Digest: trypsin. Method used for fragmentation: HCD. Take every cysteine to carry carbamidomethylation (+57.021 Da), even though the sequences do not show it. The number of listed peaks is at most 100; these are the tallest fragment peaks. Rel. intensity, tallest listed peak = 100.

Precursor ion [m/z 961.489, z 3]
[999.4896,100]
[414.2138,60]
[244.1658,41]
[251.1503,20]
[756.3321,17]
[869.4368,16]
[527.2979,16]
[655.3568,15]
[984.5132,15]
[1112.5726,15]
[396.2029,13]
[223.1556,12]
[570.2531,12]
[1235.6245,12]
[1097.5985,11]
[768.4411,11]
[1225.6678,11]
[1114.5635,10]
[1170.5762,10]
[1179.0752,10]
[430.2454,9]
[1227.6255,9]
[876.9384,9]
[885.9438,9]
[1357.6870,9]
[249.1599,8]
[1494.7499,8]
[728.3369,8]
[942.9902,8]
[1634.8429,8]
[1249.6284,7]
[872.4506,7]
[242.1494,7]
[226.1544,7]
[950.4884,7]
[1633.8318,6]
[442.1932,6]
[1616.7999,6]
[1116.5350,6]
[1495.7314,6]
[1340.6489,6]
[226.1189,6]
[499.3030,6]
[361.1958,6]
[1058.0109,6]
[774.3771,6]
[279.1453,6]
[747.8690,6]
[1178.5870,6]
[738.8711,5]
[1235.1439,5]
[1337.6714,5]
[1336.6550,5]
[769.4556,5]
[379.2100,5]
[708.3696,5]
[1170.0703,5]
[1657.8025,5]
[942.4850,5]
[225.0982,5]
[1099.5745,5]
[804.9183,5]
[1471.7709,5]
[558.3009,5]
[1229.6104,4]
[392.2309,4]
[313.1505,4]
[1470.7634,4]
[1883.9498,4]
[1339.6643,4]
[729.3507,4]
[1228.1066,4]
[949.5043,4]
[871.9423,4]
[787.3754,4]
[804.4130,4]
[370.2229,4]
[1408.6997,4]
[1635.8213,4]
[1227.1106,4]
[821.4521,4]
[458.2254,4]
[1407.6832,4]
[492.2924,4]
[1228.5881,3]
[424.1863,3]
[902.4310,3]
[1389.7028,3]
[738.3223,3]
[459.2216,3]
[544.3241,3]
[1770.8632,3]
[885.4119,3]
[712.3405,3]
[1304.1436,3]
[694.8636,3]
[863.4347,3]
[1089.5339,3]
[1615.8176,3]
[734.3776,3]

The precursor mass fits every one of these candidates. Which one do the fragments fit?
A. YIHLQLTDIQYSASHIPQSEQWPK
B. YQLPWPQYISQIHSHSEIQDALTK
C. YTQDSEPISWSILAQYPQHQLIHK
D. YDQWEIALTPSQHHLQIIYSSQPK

Which one? A, YIHLQLTDIQYSASHIPQSEQWPK. Matches among the b and y ions: 29 for A, 0 for B, 0 for C and 1 for D.

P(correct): 99%
Fragment annotation:
- int. IH-28, 223.16
- int. SH, 225.10
- int. PQ, 226.12
- y2-18, 226.15
- int. LQ, 242.15
- y2, 244.17
- a2, 249.16
- int. IH, 251.15
- int. PQS, 313.15
- int. HLQ, 379.21
- b3-18, 396.20
- b3, 414.21
- y3, 430.25
- int. PQSE, 442.19
- int. QLTD, 458.23
- int. IHLQ, 492.29
- a4, 499.30
- b4, 527.30
- y4, 558.30
- int. PQSEQ, 570.25
- b5, 655.36
- b11(2+), 694.86
- y13-18(2+), 738.87
- y13(2+), 747.87
- int. PQSEQW, 756.33
- b6, 768.44
- y6, 774.38
- y22(3+), 869.44
- b15-18(2+), 876.94
- y7-17, 885.41
- b15(2+), 885.94
- y7, 902.43
- b16(2+), 942.49
- b16(2+) 13C, 942.99
- b8, 984.51
- y8, 999.49
- y18(2+), 1058.01
- b9, 1097.60
- y9, 1112.57
- y19(2+), 1114.56
- y20-17(2+), 1170.07
- y20-17(2+) 13C, 1170.58
- y20(2+), 1178.59
- b10, 1225.67
- b21(2+), 1227.11
- y10, 1249.63
- y11, 1336.66
- y12-18, 1389.70
- y13, 1494.75
- b14-18, 1615.82
- b14-17, 1616.80
- b14, 1633.83
- b14 13C, 1634.84
- y14, 1657.80
- b15, 1770.86
- b16, 1883.95